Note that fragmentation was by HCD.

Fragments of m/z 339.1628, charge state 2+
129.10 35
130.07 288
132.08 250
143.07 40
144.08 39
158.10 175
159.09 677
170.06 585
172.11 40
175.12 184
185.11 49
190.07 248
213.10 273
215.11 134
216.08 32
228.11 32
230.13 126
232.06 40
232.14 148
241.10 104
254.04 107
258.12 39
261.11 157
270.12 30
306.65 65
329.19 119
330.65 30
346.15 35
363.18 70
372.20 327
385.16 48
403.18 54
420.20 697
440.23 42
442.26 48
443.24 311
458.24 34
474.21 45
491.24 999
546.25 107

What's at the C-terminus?
Arginine (R).

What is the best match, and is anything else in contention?
#1 WAGMGR - near certain, 99%

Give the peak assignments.
mz,ion
175.12,y1
232.14,y2
363.18,y3
420.20,y4
491.24,y5
258.12,b2
215.11,y2-NH3
346.15,y3-NH3
403.18,y4-NH3
474.21,y5-NH3
230.13,a2
330.65,p-NH3(2+)
159.09,immonium W

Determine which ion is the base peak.
m/z 491.24, ion y5, the last 5 residues (AGMGR), charge 1+.

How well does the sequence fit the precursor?
The expected m/z is 339.1630, making the error -0.7 ppm.